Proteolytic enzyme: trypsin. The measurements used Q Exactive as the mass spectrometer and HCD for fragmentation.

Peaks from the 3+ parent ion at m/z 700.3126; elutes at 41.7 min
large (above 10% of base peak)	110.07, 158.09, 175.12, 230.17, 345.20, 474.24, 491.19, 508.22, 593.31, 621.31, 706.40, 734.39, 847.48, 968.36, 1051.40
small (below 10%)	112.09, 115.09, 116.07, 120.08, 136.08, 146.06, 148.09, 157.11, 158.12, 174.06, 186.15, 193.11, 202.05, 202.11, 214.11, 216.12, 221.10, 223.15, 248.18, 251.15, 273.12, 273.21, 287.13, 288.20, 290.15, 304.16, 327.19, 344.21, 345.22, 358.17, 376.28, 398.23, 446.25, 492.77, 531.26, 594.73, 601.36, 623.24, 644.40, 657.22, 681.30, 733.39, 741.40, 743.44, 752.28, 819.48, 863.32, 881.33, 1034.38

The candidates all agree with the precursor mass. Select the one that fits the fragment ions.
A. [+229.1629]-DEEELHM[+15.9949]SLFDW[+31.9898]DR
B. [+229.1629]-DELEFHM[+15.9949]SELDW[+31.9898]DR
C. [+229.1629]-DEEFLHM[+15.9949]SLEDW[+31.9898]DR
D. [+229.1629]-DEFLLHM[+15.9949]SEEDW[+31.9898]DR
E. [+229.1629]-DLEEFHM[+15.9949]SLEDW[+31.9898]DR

D - [+229.1629]-DEFLLHM[+15.9949]SEEDW[+31.9898]DR. b and y ions matched to peaks: 6 for A, 6 for B, 7 for C, 13 for D and 6 for E.

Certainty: fairly confident, 90%
Annotated peaks: y1 (175.12) | y2 (290.15) | y3 (508.22) | y4 (623.24) | y5 (752.28) | y6 (881.33) | y7 (968.36) | b1 (345.20) | b2 (474.24) | b3 (621.31) | b4 (734.39) | b5 (847.48) | b6 2+ (492.77) | y1-H2O (157.11) | y1-NH3 (158.09) | y2-NH3 (273.12) | y3-NH3 (491.19) | y6-H2O (863.32) | y8-CH4SO (1051.40) | a2 (446.25) | a3 (593.31) | a4 (706.40) | a5 (819.48) | internal LH-CO (223.15) | internal LH (251.15) | imm. H (110.07) | imm. R-NH3 (112.09) | imm. F (120.08) | intact tag (230.17)